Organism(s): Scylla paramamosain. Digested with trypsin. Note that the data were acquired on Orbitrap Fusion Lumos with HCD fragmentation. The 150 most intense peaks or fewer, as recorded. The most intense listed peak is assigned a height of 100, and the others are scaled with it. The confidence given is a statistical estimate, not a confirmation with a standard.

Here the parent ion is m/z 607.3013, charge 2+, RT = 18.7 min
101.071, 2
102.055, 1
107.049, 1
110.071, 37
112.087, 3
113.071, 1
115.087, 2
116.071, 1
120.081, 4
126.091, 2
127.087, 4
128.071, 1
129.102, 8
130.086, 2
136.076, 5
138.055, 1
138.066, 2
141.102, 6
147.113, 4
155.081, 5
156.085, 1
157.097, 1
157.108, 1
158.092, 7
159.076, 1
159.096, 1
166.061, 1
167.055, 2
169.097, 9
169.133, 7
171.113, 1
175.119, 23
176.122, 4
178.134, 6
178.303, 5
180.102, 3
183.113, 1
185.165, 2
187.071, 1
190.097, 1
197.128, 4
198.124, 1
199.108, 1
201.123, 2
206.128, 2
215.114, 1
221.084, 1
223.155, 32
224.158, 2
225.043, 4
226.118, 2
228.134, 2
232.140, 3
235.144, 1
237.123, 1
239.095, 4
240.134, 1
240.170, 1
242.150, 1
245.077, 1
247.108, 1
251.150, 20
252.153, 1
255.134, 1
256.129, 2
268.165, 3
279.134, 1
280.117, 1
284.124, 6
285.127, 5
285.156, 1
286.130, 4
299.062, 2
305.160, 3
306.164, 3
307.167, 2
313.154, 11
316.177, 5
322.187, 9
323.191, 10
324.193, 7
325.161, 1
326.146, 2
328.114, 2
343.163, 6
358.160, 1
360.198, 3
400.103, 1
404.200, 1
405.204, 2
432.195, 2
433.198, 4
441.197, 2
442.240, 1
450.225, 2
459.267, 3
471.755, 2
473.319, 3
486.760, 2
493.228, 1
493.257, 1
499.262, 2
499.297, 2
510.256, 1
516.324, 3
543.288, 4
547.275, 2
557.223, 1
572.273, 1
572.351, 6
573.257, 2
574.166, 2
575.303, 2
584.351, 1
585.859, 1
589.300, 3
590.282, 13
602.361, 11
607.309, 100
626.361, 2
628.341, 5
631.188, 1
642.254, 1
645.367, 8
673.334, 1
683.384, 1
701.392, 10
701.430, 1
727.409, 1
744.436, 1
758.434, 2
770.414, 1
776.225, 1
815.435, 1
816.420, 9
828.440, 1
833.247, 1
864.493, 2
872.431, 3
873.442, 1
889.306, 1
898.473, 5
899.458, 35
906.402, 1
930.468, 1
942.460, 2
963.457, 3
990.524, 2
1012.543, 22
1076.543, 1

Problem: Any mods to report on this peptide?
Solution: Yes. Mods: oxidation on M3 and deamidation on N4.

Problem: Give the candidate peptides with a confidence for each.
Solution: HLM(ox)N(deam)ELVQGR, confident, 99%

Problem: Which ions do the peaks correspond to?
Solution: 110.071 immonium H, 899.458 y8-CH4SO, 223.155 a2, 175.119 y1, 1012.543 y9-CH4SO, 251.150 b2, 701.392 y6, 816.420 y7, 158.092 y1-NH3, 572.351 y5, 176.122 y1 isotope, 963.457 y8, 360.198 y3, 232.140 y2, 459.267 y4, 112.087 immonium R-NH3, 575.303 precursor-CH4SO++, 101.071 immonium Q, 224.158 a2 isotope, 102.055 immonium E, 157.108 y1-H2O, 215.114 y2-NH3, 358.160 int(N(deam)EL), 285.156 int(VQG), 442.240 y4-NH3, 1076.543 y9, 642.254 b5, 252.153 b2 isotope, 159.096 y1-NH3 isotope, 683.384 y6-H2O

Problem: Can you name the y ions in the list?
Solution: y1, y2, y3, y4, y5, y6, y7, y8 and y9.

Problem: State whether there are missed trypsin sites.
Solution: Missed sites: 0.